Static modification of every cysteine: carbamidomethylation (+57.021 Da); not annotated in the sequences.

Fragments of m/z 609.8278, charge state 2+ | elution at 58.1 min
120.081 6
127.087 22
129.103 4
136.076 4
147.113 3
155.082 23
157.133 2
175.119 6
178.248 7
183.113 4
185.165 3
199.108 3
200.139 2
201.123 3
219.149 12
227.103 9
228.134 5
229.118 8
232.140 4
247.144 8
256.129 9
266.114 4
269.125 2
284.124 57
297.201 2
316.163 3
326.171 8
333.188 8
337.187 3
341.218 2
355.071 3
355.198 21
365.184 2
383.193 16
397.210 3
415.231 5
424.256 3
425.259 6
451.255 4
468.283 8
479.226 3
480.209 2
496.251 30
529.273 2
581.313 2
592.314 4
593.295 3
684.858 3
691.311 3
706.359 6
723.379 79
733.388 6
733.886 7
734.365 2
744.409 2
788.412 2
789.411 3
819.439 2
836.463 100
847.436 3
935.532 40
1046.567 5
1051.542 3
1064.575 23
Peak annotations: y(1) 175.119; y(2) 232.140; y(3) 333.188; y(4) 496.251; y(6) 723.379; y(7) 836.463; y(8) 935.532; y(9) 1064.575; y(10) 2+ 581.313; b(2) 155.082; b(3) 284.124; b(4) 383.193; y(3)-NH3 316.163; y(4)-NH3 479.226; y(6)-NH3 706.359; y(7)-NH3 819.439; y(9)-H2O 1046.567; b(3)-H2O 266.114; b(4)-H2O 365.184; b(6)-H2O 592.314; b(6)-NH3 593.295; a(2) 127.087; a(3) 256.129; a(4) 355.198; int. PE-CO 199.108; int. IN-CO 200.139; int. EV-CO 201.123; int. PE 227.103; int. IN 228.134; int. EV 229.118; int. PEV 326.171; int. INI 341.218; immonium Y 136.076
Candidate: GPEVINIYTGR (confident)
Modifications: none | Intensity explained: 80% | Cleavages seen: 9 of 10 | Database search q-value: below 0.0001 | Neutral mass: 1217.641 Da | Order not shown by the fragments: N6-I7

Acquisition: The sample was obtained from Moorella thermoacetica ATCC 39073. Conditions of this sample: strain: ATCC 39073. Enzyme used for proteolysis: trypsin. The instrument was Orbitrap Fusion Lumos, and the fragmentation method was HCD.